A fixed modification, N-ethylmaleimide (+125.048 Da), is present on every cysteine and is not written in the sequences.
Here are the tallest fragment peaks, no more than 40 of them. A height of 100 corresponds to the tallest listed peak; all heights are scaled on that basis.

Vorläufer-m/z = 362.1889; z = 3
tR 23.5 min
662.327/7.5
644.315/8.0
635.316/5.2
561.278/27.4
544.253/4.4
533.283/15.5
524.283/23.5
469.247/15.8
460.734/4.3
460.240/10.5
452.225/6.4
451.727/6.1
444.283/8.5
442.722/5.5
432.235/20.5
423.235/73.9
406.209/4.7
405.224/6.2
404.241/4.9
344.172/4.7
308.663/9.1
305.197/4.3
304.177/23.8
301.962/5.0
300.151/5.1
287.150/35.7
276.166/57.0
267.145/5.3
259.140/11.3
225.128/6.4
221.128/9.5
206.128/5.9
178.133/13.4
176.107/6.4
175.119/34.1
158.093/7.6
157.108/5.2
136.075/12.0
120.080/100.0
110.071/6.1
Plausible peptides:
* FRQETFTR (near certain, 99%)
Mods: none
Formula: C48H73N15O14
Monoisotopic mass: 1083.5461 Da
Precursor error: -1.2 ppm
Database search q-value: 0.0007
Precursor neutral mass: 1083.545 Da
Order taken from the database: none
Explained peaks:
ion	m/z
y1	175.12
y2	276.17
y3	423.24
y4	524.28
y7^2+	469.25
b2	304.18
b3	432.24
b4	561.28
b5	662.33
y1-H2O	157.11
y1-NH3	158.09
y2-NH3	259.14
y3-H2O	405.22
y3-NH3	406.21
y5-H2O	635.32
y7-H2O^2+	460.24
y7-NH3^2+	460.73
b2-NH3	287.15
b4-NH3	544.25
b5-H2O	644.32
a3	404.24
a4	533.28
immonium F	120.08

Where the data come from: Species listed for the study: Yarrowia lipolytica and Rhodotorula toruloides. The digestion used trypsin. The fragments were produced by HCD.